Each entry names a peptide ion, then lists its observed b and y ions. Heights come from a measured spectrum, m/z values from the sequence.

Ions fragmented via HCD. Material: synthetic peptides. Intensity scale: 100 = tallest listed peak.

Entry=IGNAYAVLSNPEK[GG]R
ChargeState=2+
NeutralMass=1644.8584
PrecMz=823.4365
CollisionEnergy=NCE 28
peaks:
957.5112;100% y7
844.4272;87% y6
1127.6167;77% y9
1056.5796;63% y8
643.3522;42% y4
1290.6801;38% y10
757.3951;36% y5
356.1928;20% b4
285.1557;17% b3
689.3617;16% b7
590.2933;14% b6
519.2562;13% b5
766.8944;9% y13²⁺
802.4457;9% b8
175.1190;8% y1
417.2568;8% y2
889.4778;6% b9
1361.7172;5% y11
645.8437;4% y10²⁺
738.3837;3% y12²⁺
171.1128;2% b2
546.2994;2% y3
681.3622;2% y11²⁺
528.7935;1% y8²⁺
1471.7540;1% b13

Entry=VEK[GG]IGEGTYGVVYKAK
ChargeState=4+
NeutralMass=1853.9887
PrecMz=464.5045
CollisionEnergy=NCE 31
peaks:
608.3766;100% y5
509.3082;86% y4
764.4665;86% y7
464.2686;51% y8²⁺
543.3031;43% y10²⁺
229.1183;39% b2
636.3351;31% y12²⁺
471.2562;29% b3
927.5298;28% y8
346.2449;25% y3
147.1128;24% y1
218.1499;24% y2
707.4450;23% y6
382.7369;20% y7²⁺
304.6920;19% y5²⁺
692.8772;10% y13²⁺
514.7924;8% y9²⁺
584.3402;7% b4
607.8244;7% y11²⁺
354.2262;6% y6²⁺
641.3617;6% b5
1085.5990;6% y10
236.1317;5% b3²⁺
255.1577;4% y4²⁺
624.3170;4% b11²⁺
770.4043;4% b6
385.7058;3% b6²⁺
827.4258;3% b7
1028.5775;3% y9
1148.5582;3% b10
292.6738;2% b4²⁺
542.9665;2% y14³⁺

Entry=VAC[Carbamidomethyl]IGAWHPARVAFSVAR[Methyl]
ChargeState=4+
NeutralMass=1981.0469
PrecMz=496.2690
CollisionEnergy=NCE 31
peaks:
769.9206;100% y14²⁺
544.3222;70% y10²⁺
612.8516;31% y11²⁺
826.4626;28% y15²⁺
705.8913;24% y12²⁺
513.6161;20% y14³⁺
171.1128;13% b2
551.3109;13% y15³⁺
604.6544;12% y16³⁺
741.4099;11% y13²⁺
331.1435;10% b3
189.1346;5% y1
408.9035;5% y11³⁺
628.3334;5% y17³⁺
495.7958;4% y9²⁺
470.9300;3% y12³⁺
593.3406;3% y5
598.6471;3% b17³⁺
664.3777;3% y6
446.2722;2% y4
494.6090;2% y13³⁺
610.3113;1% b11²⁺
763.4461;1% y7

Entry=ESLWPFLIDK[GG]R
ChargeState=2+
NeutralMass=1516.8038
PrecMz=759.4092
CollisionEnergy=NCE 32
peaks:
1002.5731;100% y7
417.2568;13% y2
330.1660;10% b3
501.7902;9% y7²⁺
905.5203;9% y6
758.4519;8% y5
645.3679;7% y4
1188.6523;7% y8
516.2453;6% b4
217.0819;5% b2
532.2838;5% y3
594.8298;5% y8²⁺
175.1190;2% y1

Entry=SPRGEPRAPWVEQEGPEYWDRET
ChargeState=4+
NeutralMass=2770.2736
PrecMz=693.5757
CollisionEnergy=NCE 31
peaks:
838.9106;100% b15²⁺
681.8493;69% b12²⁺
706.3155;68% y5
617.3280;58% b11²⁺
810.3999;58% b14²⁺
745.8786;50% b13²⁺
869.3788;50% y6
951.9583;39% b17²⁺
548.2407;37% y8²⁺
520.2361;32% y4
567.7938;28% b10²⁺
1095.4741;20% y8
405.2092;13% y3
527.2573;13% b5
998.4214;13% y7
1152.4956;11% y9
576.7515;9% y9²⁺
120.0655;8% y1
1033.4900;8% b18²⁺
435.1931;7% y6²⁺
689.3290;5% b18³⁺
884.7457;4% b22³⁺
353.6614;3% y5²⁺
540.6024;3% b14³⁺
841.7315;3% b21³⁺
1281.5382;3% y10
390.7092;2% b7²⁺
426.2278;2% b8²⁺
454.9019;2% b12³⁺
185.0921;1% b2
341.1932;1% b3
378.8650;1% b10³⁺
559.6095;1% b15³⁺
887.4370;1% b16²⁺

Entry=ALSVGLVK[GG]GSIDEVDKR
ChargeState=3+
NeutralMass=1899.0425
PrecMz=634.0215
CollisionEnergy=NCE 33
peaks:
1018.5164;100% y9
765.4177;96% y13²⁺
858.4680;76% y15²⁺
303.2139;62% y2
630.8307;61% y10²⁺
185.1284;57% b2
680.3650;54% y11²⁺
175.1190;42% y1
1260.6543;41% y10
761.3788;30% y6
814.9520;27% y14²⁺
272.1605;26% b3
1359.7227;25% y11
646.3519;17% y5
736.9070;16% y12²⁺
961.4949;16% y8
418.2408;14% y3
874.4629;13% y7
517.3093;11% y4

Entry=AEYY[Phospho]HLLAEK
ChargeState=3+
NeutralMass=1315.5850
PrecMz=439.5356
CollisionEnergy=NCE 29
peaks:
558.7599;100% y8²⁺
147.1128;46% y1
347.1925;34% y3
460.2766;30% y4
477.2282;29% y7²⁺
201.0870;27% b2
710.4196;24% y6
573.3607;23% y5
276.1554;16% y2
953.4492;12% y7
970.4070;12% b7
623.2812;9% y9²⁺
355.7134;8% y6²⁺
744.2389;3% b5
857.3229;3% b6

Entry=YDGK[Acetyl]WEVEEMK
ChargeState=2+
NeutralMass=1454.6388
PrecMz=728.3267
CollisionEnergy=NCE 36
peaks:
950.4288;100% y7
278.1533;63% y2
635.3069;60% y5
536.2385;56% y4
764.3495;54% y6
279.0975;43% b2
147.1128;34% y1
407.1959;28% y3
1177.5558;22% y9
506.2245;14% b4
1292.5828;13% y10
336.1190;9% b3
692.3038;6% b5
821.3464;6% b6
1120.5343;6% y8
920.4149;2% b7
525.2324;1% b8²⁺
560.7708;1% y8²⁺
655.2739;1% b10²⁺